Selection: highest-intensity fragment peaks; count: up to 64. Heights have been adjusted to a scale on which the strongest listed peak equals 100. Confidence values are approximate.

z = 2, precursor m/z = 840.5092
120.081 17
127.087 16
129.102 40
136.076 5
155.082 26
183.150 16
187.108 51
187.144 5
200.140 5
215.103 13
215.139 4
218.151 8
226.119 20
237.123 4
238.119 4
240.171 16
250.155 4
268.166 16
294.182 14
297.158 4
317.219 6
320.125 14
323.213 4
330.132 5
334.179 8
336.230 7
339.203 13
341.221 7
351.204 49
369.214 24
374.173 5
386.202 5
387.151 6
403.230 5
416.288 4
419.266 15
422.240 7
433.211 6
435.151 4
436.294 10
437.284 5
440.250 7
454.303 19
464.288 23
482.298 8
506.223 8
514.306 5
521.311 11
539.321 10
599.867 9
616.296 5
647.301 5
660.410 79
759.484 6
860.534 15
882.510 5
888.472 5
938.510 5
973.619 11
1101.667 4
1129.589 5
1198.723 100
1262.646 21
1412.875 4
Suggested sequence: GPITIPQITVPFVGLK
Certainty: 99%
Elemental formula: C81H134N18O20
Monoisotopic mass: 1679.0022 Da
Error: +1.0 ppm
Cleavages seen: 11 of 15
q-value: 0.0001
Protein's organism: Dicentrarchus labrax
Observed mass: 1679.004 Da
Order taken from the database: G1-P2, P11-F12, G14-K16
Ion assignments: 317.219 y3+ +GLK | 416.288 y4+ +V | 660.410 y6+ +PF | 759.484 y7+ +V | 860.534 y8+ +T | 973.619 y9+ +I | 1101.667 y10+ +Q | 1198.723 y11+ +P | 599.867 y11++ | 155.082 b2+ +GP | 268.166 b3+ +I | 369.214 b4+ +T | 482.298 b5+ +I | 129.102 y1-H2O+ | 250.155 b3-H2O+ | 351.204 b4-H2O+ | 464.288 b5-H2O+ | 127.087 a2+ | 240.171 a3+ | 341.221 a4+ | 454.303 a5+ | 187.144 internal IT-CO | 215.139 internal IT | 226.119 internal PQ | 339.203 internal IPQ | 440.250 internal TIPQ | 514.306 internal PFVGL | 539.321 internal PQITV | 120.081 imm(F)
Further peaks fit a co-eluting peptide: DVDGFLVGGASLKPEFIEIMNAKA (3+, m/z 841.11): 215.103 b2+ | 218.151 y2+ | 330.132 b3+ | 387.151 b4+ | 403.230 y4+ | 647.301 b6+ | 1262.646 y11+

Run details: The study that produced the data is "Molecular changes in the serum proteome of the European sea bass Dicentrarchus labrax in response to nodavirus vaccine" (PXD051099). Organism: Dicentrarchus labrax. The sample: material: blood serum. The digestion used trypsin. Note that the instrument was Orbitrap Exploris 480.